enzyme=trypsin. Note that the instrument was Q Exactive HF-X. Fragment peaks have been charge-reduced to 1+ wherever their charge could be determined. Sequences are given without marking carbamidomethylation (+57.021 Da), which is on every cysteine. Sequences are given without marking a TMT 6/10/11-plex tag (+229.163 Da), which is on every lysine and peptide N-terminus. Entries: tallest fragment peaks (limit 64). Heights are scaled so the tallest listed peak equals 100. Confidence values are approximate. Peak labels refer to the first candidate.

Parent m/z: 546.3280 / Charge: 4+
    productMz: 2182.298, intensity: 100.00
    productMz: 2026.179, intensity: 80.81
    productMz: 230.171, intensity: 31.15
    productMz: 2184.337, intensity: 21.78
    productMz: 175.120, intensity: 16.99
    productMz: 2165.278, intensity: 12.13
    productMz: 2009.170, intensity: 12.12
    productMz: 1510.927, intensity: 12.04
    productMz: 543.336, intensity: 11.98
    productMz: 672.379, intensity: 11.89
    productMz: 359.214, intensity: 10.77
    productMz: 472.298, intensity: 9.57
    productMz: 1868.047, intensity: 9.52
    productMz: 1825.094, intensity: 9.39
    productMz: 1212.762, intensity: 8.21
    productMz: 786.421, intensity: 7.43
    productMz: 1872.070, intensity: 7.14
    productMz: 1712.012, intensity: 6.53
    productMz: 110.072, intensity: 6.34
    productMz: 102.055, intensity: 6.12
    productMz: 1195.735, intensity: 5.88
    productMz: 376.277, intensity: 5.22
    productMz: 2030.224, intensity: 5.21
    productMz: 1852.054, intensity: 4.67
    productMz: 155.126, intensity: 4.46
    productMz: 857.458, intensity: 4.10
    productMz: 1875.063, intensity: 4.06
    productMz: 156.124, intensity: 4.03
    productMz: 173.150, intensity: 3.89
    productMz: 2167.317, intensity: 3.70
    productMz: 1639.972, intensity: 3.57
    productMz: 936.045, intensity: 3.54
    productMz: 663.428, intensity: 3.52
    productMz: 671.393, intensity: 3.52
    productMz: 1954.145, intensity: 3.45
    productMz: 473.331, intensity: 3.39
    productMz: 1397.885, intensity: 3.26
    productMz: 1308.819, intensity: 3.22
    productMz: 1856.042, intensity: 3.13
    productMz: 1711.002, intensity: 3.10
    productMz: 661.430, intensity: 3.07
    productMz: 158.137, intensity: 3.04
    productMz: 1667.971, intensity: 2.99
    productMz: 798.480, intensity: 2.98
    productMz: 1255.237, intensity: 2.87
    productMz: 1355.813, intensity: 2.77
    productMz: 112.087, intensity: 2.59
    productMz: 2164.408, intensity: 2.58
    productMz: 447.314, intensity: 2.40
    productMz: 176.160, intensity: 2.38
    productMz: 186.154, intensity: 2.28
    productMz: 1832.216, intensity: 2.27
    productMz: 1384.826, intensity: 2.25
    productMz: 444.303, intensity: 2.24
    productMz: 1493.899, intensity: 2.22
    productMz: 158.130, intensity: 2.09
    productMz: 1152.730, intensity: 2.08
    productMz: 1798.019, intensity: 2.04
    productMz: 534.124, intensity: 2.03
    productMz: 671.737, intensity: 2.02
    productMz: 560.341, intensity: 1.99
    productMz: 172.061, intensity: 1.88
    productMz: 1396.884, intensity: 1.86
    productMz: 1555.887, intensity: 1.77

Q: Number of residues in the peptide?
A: The peptide has 13 residues.

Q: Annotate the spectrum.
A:
y1 +R: 175.120
y4 +HKE: 798.480
y6 +GK: 1212.762
y7^2+ +L: 663.428
y8 +A: 1396.884
y9 +N: 1510.927
y10 +E: 1639.972
y11 +A: 1711.002
b1 +E: 359.214
b2 +I: 472.298
b3 +A: 543.336
b4 +E: 672.379
b5 +N: 786.421
b6 +A: 857.458
b9 +LGK: 1384.826
y6-17: 1195.735
y7-17: 1308.819
y9-17: 1493.899
a2: 444.303
p: 2182.298
imm E: 102.055
imm H: 110.072
imm R-17: 112.087
intact tag: 230.171

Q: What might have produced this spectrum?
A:
1) EIAENALGKHKER | confident

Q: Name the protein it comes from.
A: Heterogeneous nuclear ribonucleoprotein H3 (HNRNPH3, P31942), residues 68 to 80.

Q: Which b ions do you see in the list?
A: b1, b2, b3, b4, b5, b6 and b9.

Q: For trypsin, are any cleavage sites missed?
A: 2: after K9 and K11.